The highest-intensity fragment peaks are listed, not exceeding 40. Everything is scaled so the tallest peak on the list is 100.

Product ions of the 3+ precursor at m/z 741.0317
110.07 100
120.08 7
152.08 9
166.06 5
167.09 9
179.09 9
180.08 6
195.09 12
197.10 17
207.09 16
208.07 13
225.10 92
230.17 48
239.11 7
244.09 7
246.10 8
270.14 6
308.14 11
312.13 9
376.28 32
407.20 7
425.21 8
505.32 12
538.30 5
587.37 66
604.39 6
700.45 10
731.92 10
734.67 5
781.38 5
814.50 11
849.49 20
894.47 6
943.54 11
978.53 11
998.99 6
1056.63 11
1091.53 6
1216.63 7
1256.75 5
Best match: SHSSFSC[Carbamidomethyl]LVTHEGSTVEK[TMT6plex], 90%
Modified residues: carbamidomethylation on C7 and a TMT 6/10/11-plex tag on K18
Precursor error: +2.2 ppm
Bond coverage: 8 of 17
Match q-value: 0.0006
Neutral mass: 2220.073 Da
Peak assignments: 110.07 = H immonium, 225.10 = b(2), 230.17 = cleaved tag, 376.28 = y(1), 849.49 = y(6), 197.10 = a(2), 207.09 = b(2)-H2O, 505.32 = y(2), 978.53 = y(7), 312.13 = b(3), 239.11 = internal TH, 1216.63 = y(9), 120.08 = F immonium, 604.39 = y(3), 998.99 = y(16)^2+

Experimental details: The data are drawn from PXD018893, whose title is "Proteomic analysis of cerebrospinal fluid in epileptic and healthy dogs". The sample comes from Canis lupus familiaris. Cerebrospinal fluid proteomes of healthy dogs, dogs with idiopathic epilepsy with or without antiepileptic medication, and dogs with seizures due to structural brain abnormalities were compared. Individual samples were TMT-labelled and multiplexed with a pooled internal standard. Sample conditions: material: cerebrospinal fluid. Digest: trypsin. Run on Q Exactive Plus.